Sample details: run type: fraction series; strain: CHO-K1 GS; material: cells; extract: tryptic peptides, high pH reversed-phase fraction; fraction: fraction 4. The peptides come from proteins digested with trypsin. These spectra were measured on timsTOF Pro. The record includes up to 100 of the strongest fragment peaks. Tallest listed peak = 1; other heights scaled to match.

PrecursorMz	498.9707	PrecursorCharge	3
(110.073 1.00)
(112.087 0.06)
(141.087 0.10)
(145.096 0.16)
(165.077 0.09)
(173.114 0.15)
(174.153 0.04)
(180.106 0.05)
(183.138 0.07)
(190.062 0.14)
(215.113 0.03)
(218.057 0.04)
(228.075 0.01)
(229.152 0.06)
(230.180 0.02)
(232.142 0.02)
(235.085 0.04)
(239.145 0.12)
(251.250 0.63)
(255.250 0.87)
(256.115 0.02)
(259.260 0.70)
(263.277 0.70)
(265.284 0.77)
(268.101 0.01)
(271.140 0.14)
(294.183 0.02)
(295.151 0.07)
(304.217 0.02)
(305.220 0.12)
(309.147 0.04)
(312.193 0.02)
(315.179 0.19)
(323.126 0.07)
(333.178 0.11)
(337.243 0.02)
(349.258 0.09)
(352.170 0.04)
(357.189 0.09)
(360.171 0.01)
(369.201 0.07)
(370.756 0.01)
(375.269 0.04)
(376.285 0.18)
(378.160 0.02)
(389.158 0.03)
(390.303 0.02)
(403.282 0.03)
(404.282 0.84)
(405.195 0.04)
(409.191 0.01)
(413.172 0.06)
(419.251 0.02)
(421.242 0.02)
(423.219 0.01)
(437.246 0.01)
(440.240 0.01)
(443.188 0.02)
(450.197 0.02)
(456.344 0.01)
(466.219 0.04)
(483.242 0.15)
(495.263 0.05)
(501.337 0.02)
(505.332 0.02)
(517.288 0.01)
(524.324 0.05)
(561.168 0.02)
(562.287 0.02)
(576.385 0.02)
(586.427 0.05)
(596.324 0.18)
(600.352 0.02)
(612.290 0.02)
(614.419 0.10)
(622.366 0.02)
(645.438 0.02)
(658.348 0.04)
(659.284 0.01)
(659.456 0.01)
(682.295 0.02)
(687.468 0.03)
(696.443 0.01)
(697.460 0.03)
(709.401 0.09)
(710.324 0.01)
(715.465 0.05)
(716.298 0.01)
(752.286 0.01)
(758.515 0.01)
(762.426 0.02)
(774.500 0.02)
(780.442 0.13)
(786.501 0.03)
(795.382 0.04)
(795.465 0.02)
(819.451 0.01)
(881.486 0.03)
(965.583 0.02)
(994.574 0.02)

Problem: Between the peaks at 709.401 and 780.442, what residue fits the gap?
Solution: The spacing of 71.041 matches alanine (A), whose residue mass is 71.037.

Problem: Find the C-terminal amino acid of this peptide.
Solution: Arginine (R)

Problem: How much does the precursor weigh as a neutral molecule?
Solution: Evaluating 3 × (m/z − 1.00728) gives 1493.890 Da.

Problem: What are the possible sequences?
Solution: [TMTpro]-VPLTALLNHGR
P(correct): 99%

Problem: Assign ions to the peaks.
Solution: 110.073 -> H immonium, 112.087 -> R-NH3 immonium, 215.113 -> y2-NH3, 232.142 -> y2, 294.183 -> internal PLT-H2O, 312.193 -> internal PLT, 352.170 -> y3-NH3, 369.201 -> y3, 376.285 -> a1, 404.282 -> b1, 466.219 -> y4-NH3, 483.242 -> y4, 501.337 -> b2, 586.427 -> a3, 596.324 -> y5, 614.419 -> b3, 687.468 -> a4, 697.460 -> b4-H2O, 709.401 -> y6, 715.465 -> b4, 780.442 -> y7, 786.501 -> b5, 881.486 -> y8, 994.574 -> y9

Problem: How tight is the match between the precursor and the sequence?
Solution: Since the calculated m/z is 498.9740, the error works out to -6.7 ppm.

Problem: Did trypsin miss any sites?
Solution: None.

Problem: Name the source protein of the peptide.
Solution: TRIO and F-actin binding protein (Triobp, A0A8C2MDZ2), residues 1670 to 1680.

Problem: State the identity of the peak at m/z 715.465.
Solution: That's b4 at m/z 715.465, in other words the first 4 residues (VPLT), charge 1+.